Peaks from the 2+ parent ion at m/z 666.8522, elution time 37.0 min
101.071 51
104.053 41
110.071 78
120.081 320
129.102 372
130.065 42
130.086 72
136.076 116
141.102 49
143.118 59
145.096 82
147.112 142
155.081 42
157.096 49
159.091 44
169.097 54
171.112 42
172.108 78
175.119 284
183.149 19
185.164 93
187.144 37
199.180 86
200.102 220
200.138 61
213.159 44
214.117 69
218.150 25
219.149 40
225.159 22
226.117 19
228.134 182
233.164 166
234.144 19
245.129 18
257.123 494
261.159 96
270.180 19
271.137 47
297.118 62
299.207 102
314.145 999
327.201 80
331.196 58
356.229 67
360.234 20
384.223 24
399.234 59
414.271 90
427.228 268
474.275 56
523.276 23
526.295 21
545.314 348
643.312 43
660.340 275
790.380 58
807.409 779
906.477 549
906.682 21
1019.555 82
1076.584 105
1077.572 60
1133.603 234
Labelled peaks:
| m/z | ion |
|---|---|
| 314.145 | b(4) |
| 807.409 | y(7) |
| 906.477 | y(8) |
| 257.123 | b(3) |
| 129.102 | internal VG-28 |
| 545.314 | y(5) |
| 120.081 | imm(F) |
| 175.119 | y(1) |
| 660.340 | y(6) |
| 427.228 | b(5) |
| 1133.603 | y(11) |
| 200.102 | b(2) |
| 228.134 | internal GGL |
| 1076.584 | y(10) |
| 185.164 | internal LV-28 |
| 1019.555 | y(9) |
| 327.201 | internal VGGL |
| 172.108 | a(2) |
| 214.117 | internal VGG |
| 399.234 | a(5) |
| 143.118 | internal GL-28 |
| 790.380 | y(7)-17 |
| 474.275 | y(4) |
| 157.096 | internal VG |
| 213.159 | internal LV |
| 643.312 | y(6)-17 |
| 171.112 | internal GL |
| 526.295 | b(6) |
| 360.234 | y(3) |
| 270.180 | internal GLV |
Likeliest peptide: (carb)-GVGGLVFDANGKR
Est. probability: 90%
Could also be: none found
Mods: carbamylation on the N-terminus | Elemental formula: C57H93N19O18 | Mass error: -3.6 ppm | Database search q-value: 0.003 | Residues whose order the peaks leave open: G1-V2, G11-K12

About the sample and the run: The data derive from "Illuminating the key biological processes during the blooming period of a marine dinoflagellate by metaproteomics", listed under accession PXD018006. This sample is of Prorocentrum donghaiense origin. Recorded for this sample: material: cells (field phytoplankton); setting: coastal sea, dinoflagellate bloom area; extract: tryptic peptides, high-pH reversed-phase fraction. Digested with trypsin. Data were collected with HCD fragmentation on Q Exactive HF.